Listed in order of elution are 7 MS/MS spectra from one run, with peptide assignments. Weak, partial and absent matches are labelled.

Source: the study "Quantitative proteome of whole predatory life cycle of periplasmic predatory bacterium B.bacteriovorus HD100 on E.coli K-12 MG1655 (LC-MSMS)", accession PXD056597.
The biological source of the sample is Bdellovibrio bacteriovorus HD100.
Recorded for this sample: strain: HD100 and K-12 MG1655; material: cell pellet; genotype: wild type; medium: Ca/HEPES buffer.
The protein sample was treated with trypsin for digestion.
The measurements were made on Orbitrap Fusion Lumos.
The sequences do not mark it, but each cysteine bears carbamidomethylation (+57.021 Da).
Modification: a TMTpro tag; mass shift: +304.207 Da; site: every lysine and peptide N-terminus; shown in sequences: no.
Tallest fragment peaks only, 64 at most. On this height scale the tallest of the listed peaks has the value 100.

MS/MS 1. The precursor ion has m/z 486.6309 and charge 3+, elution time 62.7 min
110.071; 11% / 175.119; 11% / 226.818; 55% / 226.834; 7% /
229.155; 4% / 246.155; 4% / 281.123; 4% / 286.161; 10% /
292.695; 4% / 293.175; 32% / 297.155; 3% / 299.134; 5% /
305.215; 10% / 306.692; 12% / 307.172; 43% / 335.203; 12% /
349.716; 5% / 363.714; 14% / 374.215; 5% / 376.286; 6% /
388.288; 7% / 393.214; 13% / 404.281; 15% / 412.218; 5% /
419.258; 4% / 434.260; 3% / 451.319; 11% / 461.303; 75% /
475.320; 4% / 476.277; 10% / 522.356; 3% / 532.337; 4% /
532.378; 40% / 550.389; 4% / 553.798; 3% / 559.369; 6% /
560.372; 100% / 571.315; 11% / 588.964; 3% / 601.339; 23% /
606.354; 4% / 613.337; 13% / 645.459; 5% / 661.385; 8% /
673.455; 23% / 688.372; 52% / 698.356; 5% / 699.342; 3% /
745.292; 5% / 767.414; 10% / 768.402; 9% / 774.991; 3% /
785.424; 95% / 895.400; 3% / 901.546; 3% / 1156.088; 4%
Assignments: y(1) at 175.119, y(2) at 246.155, y(3) at 374.215, y(5) at 601.339, y(6) at 688.372, y(7) at 785.424, y(7)(2+) at 393.214, b(1) at 404.281, b(2) at 461.303, b(3) at 560.372, b(4) at 673.455, y(7)-H2O at 767.414, y(7)-NH3 at 768.402, a(1) at 376.286, a(3) at 532.378, a(4) at 645.459, internal-PSN-H2O at 281.123, internal-PSN at 299.134, internal-LPSN at 412.218, whole tag at 305.215
Candidates, best first:
* VGVLPSNLQAR | 99%
PTMs: only the fixed ones | Chemical formula: C58[13C]7H113N17[15N]2O18 | Intensity explained: 60% | Observed mass: 1456.871 Da

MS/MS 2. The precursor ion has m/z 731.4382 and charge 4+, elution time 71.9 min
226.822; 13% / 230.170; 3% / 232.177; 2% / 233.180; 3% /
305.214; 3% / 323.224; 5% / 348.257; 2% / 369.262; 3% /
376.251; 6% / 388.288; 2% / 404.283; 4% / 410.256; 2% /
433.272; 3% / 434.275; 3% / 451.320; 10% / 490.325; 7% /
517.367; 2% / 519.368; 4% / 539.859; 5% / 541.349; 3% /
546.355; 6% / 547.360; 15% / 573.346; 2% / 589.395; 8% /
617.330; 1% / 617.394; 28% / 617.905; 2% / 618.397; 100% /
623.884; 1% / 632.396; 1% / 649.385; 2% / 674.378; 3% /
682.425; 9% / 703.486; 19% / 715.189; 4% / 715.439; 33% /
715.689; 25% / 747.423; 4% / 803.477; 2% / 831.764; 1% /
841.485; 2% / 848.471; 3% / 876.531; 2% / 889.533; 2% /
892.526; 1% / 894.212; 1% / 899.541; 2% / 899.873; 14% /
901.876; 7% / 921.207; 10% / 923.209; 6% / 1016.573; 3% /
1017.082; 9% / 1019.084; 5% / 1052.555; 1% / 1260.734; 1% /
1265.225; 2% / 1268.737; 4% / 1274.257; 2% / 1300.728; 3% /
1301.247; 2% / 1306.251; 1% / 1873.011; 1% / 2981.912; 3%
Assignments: y(1) at 451.320, y(4)(2+) at 573.346, y(6)(2+) at 674.378, b(1)(2+) at 369.262, b(3)(2+) at 490.325, b(4)(2+) at 539.859, b(5)(2+) at 589.395, b(6)(2+) at 617.905, b(7)(2+) at 682.425, b(11)(2+) at 889.533, y(3)-CH4SO at 649.385, y(4)-CH4SO(2+) at 541.349, precursor-CH4SO(4+) at 715.439, whole tag at 305.214, precursor-CH4SO(4+) iso1 at 715.689
Candidates, best first:
* KIEVVGEVISDKM(ox)DK | 90%
PTMs: oxidation on M13 | Chemical formula: C105[13C]28H228N22[15N]8O38S | Intensity explained: 27% | Observed mass: 2921.724 Da

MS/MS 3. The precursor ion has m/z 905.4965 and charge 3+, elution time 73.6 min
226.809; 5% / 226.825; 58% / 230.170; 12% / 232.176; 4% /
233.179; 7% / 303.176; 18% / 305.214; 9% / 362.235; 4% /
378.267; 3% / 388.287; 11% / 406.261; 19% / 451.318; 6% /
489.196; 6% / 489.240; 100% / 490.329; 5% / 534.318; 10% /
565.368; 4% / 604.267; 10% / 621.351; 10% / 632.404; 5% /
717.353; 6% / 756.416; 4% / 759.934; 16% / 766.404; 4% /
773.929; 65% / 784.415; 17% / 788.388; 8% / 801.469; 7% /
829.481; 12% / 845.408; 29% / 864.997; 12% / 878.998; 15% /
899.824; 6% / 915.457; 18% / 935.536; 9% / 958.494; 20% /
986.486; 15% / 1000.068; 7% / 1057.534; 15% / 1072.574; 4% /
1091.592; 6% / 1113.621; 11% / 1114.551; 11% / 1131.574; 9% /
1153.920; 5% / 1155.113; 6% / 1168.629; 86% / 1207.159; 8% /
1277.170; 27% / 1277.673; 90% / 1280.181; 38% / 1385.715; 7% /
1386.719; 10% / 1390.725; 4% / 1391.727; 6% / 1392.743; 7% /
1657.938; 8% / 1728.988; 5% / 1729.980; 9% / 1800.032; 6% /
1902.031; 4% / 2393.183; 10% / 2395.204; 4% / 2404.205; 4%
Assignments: y(3) at 303.176, y(5) at 489.240, y(6) at 604.267, y(7) at 717.353, y(8) at 788.388, y(9) at 845.408, y(10) at 958.494, y(12) at 1168.629, y(14) at 1657.938, y(14)(2+) at 829.481, y(15) at 1728.988, y(15)(2+) at 864.997, y(16) at 1800.032, y(20)(2+) at 1155.113, b(1) at 406.261, b(2) at 534.318, b(3) at 621.351, b(4) at 784.415, b(5) at 915.457, b(6) at 986.486, b(7) at 1057.534, b(8) at 1114.551, b(9)(2+) at 773.929, b(11)(2+) at 878.998, b(12)(2+) at 935.536, b(16)(2+) at 1113.621, b(4)-H2O at 766.404, a(1) at 378.267, a(4) at 756.416, precursor-NH3(3+) at 899.824, internal-GK at 490.329, internal-PIIGAI at 565.368, internal-AAGK at 632.404, whole tag at 305.214, y(15) iso1 at 1729.980
Candidates, best first:
* TQSYMAAGKPIIGAIDGEGAR | 99%
PTMs: only the fixed ones | Chemical formula: C106[13C]14H198N28[15N]4O36S | Intensity explained: 61% | Observed mass: 2713.468 Da

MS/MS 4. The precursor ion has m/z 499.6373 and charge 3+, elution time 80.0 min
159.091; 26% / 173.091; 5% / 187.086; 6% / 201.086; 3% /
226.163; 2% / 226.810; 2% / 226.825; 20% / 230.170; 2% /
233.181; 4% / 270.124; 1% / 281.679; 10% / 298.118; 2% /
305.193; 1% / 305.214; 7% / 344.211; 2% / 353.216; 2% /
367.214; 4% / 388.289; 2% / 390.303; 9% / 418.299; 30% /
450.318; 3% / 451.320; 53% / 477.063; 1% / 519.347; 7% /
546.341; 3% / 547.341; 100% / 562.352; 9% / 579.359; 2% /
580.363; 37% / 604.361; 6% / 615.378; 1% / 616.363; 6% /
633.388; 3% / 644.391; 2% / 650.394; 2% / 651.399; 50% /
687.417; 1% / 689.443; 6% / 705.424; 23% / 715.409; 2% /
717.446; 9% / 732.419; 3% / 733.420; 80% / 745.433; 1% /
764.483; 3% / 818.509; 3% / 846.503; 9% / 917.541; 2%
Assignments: y(1) at 451.320, y(1)(2+) at 226.163, y(2) at 580.363, y(3) at 651.399, y(4) at 764.483, b(1) at 418.299, b(2) at 547.341, b(3) at 733.420, b(4) at 846.503, b(5) at 917.541, y(2)-H2O at 562.352, y(2)-H2O(2+) at 281.679, y(3)-H2O at 633.388, b(3)-H2O at 715.409, a(1) at 390.303, a(2) at 519.347, a(3) at 705.424, a(4) at 818.509, internal-AE-CO at 173.091, internal-AE at 201.086, W immonium at 159.091, whole tag at 305.214
Candidates, best first:
* IEWLAEK | 50%
* LEWLAEK | 50%
The sequence fits with Ile and with Leu.
Observed mass: 1495.890 Da

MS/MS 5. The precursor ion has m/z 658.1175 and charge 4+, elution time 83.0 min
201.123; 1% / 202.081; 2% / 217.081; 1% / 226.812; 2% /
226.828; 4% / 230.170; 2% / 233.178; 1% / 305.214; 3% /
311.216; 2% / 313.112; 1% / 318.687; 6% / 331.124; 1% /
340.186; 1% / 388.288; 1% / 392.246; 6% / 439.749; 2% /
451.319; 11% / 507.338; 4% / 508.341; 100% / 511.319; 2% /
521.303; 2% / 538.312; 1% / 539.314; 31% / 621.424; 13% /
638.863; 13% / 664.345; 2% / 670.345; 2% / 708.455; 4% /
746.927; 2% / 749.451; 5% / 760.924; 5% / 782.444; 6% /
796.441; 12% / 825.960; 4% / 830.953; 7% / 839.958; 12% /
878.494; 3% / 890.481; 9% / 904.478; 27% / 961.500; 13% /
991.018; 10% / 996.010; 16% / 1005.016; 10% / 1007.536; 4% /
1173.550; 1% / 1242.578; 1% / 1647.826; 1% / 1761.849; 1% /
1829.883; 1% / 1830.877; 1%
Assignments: y(1) at 451.319, y(2) at 508.341, y(3) at 621.424, y(3)(2+) at 311.216, y(4) at 708.455, b(1) at 392.246, b(2) at 539.314, b(4) at 749.451, b(5) at 878.494, b(6) at 1007.536, b(8)(2+) at 638.863, b(10)(2+) at 760.924, b(11)(2+) at 796.441, b(12)(2+) at 839.958, b(13)(2+) at 904.478, b(14)(2+) at 961.500, b(15)(2+) at 1005.016, b(2)-H2O at 521.303, b(12)-H2O(2+) at 830.953, b(15)-H2O(2+) at 996.010, a(2) at 511.319, internal-SL at 201.123, internal-NS at 202.081, internal-SE at 217.081, internal-SEN-H2O at 313.112, internal-SEN at 331.124, internal-PIE at 340.186, whole tag at 305.214
Candidates, best first:
* SFPIEELRPFASENSLGK | 99%
PTMs: only the fixed ones | Chemical formula: C107[13C]14H191N25[15N]4O35 | Intensity explained: 83% | Observed mass: 2628.441 Da

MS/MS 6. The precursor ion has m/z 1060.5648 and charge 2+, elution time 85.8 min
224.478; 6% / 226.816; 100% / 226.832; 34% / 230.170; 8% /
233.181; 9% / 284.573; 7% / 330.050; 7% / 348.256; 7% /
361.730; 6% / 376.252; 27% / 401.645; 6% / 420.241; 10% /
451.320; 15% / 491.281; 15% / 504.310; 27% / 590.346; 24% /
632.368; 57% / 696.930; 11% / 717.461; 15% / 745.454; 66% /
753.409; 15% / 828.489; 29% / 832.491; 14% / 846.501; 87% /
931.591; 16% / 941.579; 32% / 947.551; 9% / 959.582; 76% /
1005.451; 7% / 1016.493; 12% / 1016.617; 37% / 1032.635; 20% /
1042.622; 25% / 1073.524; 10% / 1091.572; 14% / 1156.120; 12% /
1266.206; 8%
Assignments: y(1) at 451.320, y(4) at 832.491, y(7) at 1091.572, b(1) at 420.241, b(2) at 491.281, b(3) at 590.346, b(4) at 753.409
Candidates, best first:
* DAVYYLGSDFSFK | 90%
PTMs: only the fixed ones | Chemical formula: C88[13C]14H148N16[15N]4O28 | Intensity explained: 12% | Observed mass: 2119.115 Da

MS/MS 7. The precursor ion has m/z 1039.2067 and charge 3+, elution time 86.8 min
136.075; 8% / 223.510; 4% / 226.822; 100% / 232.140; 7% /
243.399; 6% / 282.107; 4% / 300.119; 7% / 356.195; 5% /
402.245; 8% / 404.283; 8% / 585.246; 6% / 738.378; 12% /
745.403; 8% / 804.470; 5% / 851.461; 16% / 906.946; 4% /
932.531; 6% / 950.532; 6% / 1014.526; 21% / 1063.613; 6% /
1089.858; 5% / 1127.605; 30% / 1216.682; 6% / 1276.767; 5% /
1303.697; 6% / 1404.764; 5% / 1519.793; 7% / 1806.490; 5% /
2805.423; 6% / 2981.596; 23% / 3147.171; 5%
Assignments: y(2) at 232.140, y(4) at 402.245, y(8) at 804.470, y(9) at 932.531, y(12) at 1216.682, y(13) at 1303.697, y(14) at 1404.764, y(15) at 1519.793, b(5) at 738.378, b(6) at 851.461, b(7) at 1014.526, b(8) at 1127.605, b(7)-CH4SO at 950.532, b(8)-CH4SO at 1063.613, internal-PDS-H2O at 282.107, internal-PDS at 300.119, internal-NLQ at 356.195, Y immonium at 136.075
Candidates, best first:
* M(ox)TAGGLYIPDSVADTSGNLQGFVVAVGR | 90%
PTMs: oxidation on M1 | Chemical formula: C130[13C]7H220N34[15N]2O44S | Intensity explained: 47% | Observed mass: 3114.598 Da